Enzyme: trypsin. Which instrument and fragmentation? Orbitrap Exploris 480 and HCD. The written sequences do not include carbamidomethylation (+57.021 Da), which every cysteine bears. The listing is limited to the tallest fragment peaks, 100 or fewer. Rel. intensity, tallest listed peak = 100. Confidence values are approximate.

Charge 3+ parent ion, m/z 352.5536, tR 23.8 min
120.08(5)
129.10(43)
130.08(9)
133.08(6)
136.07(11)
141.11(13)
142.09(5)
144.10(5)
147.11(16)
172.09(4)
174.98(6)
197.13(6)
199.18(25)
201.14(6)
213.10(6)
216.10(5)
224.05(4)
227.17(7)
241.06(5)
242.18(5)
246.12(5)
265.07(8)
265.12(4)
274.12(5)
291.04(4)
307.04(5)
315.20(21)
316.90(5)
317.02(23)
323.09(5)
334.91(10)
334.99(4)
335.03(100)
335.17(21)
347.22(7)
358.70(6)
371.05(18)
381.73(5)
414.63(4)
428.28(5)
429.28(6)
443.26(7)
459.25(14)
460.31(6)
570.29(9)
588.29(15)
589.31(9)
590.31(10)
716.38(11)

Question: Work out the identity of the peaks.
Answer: 147.11 = y_1 +K; 459.25 = y_4 +PNT; 588.29 = y_5 +E; 716.38 = y_6 +K; 358.70 = y_6 2+; 227.17 = b_2 +IL; 129.10 = y_1-H2O; 130.08 = y_1-NH3; 199.18 = a_2

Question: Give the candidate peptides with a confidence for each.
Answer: ILLKEPNTK - 99%